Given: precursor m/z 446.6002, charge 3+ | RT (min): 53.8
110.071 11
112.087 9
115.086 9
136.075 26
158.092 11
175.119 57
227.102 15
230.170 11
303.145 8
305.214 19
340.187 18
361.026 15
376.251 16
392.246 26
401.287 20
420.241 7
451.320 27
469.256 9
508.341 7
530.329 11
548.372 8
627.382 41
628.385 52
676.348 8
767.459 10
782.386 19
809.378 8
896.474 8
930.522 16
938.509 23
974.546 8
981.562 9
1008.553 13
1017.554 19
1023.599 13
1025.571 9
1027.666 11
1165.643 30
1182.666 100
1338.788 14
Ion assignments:
175.12 → y1 +R
401.29 → y3 +LI
530.33 → y4 +E
627.38 → y5 +P
392.25 → b1 +[+304.2071]-S
469.26 → b5++
158.09 → y1-NH3
340.19 → int(PEL)
112.09 → immonium R-NH3
136.08 → immonium Y
305.21 → tag ion
Candidate sequences:
* [+304.2071]-SYRPELIR, firm, 99%
Modifications: a TMTpro tag on the N-terminus
Molecular formula: C54[13C]7H101N15[15N]2O16
Monoisotopic mass: 1336.7788 Da
Matched intensity: 33%
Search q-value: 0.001
From protein: D-aminoacyl-tRNA deacylase 1 (Dtd1, Q9DD18)
Location: 116-123
Measured neutral mass: 1336.779 Da

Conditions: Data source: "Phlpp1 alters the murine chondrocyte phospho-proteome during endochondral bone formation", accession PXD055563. The specimen is from Mus musculus. Sample conditions: material: chondrocytes; extract: total protein (unenriched); fraction: 03. enzyme=trypsin. Measurements were performed with Orbitrap Fusion Lumos as the instrument.